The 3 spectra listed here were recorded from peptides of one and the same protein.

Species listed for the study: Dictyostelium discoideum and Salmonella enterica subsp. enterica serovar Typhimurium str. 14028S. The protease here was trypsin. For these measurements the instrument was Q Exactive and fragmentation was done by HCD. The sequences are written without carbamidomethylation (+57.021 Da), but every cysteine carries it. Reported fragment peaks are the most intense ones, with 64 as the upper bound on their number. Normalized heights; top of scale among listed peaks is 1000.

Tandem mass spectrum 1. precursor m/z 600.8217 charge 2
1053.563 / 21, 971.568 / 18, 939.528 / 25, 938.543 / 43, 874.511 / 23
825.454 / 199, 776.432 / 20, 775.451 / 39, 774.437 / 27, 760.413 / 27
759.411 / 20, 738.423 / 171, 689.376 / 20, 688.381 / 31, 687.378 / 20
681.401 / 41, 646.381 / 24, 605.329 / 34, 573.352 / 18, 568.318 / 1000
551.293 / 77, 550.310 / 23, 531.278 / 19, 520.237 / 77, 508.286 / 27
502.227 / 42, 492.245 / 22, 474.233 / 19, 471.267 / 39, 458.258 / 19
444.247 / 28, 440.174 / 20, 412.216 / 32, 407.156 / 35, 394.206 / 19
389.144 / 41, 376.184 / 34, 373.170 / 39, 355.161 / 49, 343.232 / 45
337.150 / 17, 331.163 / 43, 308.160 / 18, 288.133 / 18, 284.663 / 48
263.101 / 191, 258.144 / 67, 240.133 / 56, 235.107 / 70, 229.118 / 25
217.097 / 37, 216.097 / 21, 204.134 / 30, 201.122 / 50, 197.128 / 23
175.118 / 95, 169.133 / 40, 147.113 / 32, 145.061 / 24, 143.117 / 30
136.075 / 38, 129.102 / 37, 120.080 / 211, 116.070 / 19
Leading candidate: FDLSGIPPAQR
P(correct): 0.99
Competing matches: none found
Ions assigned: y1 +R = 175.12 | y4 +PAQ = 471.27 | y5 +P = 568.32 | y5++ = 284.66 | y6 +I = 681.40 | y7 +G = 738.42 | y8 +S = 825.45 | y9 +L = 938.54 | y10 +D = 1053.56 | b2 +FD = 263.10 | b3 +L = 376.18 | b5 +SG = 520.24 | y5-NH3 = 551.29 | b5-H2O = 502.23 | a2 = 235.11 | a5 = 492.25 | internal SG = 145.06 | internal LS = 201.12 | internal DL = 229.12 | internal LSG-H2O = 240.13 | internal LSG = 258.14 | internal DLSG = 373.17 | internal PPAQ = 394.21 | imm. F = 120.08

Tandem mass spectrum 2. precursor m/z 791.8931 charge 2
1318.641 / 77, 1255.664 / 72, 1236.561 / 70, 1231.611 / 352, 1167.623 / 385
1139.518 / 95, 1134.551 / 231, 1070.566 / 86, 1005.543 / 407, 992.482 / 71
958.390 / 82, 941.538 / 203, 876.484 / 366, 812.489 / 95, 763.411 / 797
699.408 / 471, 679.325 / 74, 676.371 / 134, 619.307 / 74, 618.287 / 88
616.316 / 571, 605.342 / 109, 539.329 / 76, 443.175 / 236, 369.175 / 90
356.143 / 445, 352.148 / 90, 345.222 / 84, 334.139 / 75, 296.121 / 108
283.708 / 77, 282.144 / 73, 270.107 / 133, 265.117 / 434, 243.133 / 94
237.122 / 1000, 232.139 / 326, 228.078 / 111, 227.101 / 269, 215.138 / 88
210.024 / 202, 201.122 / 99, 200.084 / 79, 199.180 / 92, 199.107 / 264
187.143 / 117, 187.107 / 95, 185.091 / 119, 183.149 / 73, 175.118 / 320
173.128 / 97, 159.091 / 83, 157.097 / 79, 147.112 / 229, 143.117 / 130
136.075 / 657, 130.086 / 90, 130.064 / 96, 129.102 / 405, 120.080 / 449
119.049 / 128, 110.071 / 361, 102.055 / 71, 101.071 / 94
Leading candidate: TYSPEEISAM[Oxidation]ILGR
P(correct): 0.99
Competing matches: none found
Ions assigned: y1 +R = 175.12 | y2 +G = 232.14 | y3 +L = 345.22 | y5 +M[Oxidation]I = 605.34 | y6 +A = 676.37 | y7 +S = 763.41 | y8 +I = 876.48 | y9 +E = 1005.54 | y11 +PE = 1231.61 | y11++ = 616.32 | y12 +S = 1318.64 | b2 +TY = 265.12 | b3 +S = 352.15 | y7-CH4SO = 699.41 | y8-CH4SO = 812.49 | y9-CH4SO = 941.54 | y11-CH4SO = 1167.62 | b3-H2O = 334.14 | a2 = 237.12 | internal SP-CO = 157.10 | internal IS-CO = 173.13 | internal SP = 185.09 | internal PE-CO = 199.11 | internal IS = 201.12 | internal EI-CO = 215.14 | internal PE = 227.10 | internal EI = 243.13 | internal PEE = 356.14 | internal SPEE = 443.18 | imm. E = 102.06 | imm. Y = 136.08

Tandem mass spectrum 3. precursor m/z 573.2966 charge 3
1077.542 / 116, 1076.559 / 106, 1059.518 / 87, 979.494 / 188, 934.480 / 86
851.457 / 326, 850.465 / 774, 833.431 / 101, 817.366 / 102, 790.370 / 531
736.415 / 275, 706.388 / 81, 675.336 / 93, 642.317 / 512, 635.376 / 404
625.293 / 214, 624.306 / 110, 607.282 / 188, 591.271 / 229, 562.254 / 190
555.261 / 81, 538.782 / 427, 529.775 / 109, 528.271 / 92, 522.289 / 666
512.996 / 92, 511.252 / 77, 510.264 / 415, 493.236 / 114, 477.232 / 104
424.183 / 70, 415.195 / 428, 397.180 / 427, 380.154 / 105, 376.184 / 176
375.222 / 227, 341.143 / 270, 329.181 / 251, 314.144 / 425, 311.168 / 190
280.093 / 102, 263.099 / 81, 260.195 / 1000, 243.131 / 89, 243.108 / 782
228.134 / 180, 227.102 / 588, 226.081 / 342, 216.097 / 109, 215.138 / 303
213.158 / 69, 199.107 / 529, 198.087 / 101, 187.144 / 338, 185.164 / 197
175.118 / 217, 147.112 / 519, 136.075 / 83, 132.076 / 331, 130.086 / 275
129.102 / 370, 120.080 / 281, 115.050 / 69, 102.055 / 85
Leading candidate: NQATLNPENTIFDIK
P(correct): 0.99
Competing matches: none found
Ions assigned: y1 +K = 147.11 | y2 +I = 260.20 | y3 +D = 375.22 | y4 +F = 522.29 | y5 +I = 635.38 | y6 +T = 736.42 | y7 +N = 850.47 | y8 +E = 979.49 | y9 +P = 1076.56 | y9++ = 538.78 | b2 +NQ = 243.11 | b3 +A = 314.14 | b4 +T = 415.20 | b5 +L = 528.27 | b6 +N = 642.32 | y1-H2O = 129.10 | y1-NH3 = 130.09 | y7-NH3 = 833.43 | y9-NH3 = 1059.52 | y9-H2O++ = 529.78 | b2-NH3 = 226.08 | b4-H2O = 397.18 | b5-H2O = 510.26 | b5-NH3 = 511.25 | b6-H2O = 624.31 | b6-NH3 = 625.29 | internal TL-CO = 187.14 | internal NT-H2O = 198.09 | internal PE-CO = 199.11 | internal TL = 215.14 | internal NT = 216.10 | internal PE = 227.10 | internal LN = 228.13 | internal FD = 263.10 | internal TLN-H2O = 311.17 | internal TLN = 329.18 | internal NPE = 341.14 | internal IFD = 376.18 | internal TIFD = 477.23 | imm. E = 102.06 | imm. F = 120.08

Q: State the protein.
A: Luminal-binding protein 2 (bip2, Q8T869, Dictyostelium discoideum).

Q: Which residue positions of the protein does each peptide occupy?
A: NQATLNPENTIFDIK (85-99), TYSPEEISAMILGR (141-154), FDLSGIPPAQR (485-495).

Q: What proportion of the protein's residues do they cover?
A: They cover 6% of the protein, 40 of its 658 residues.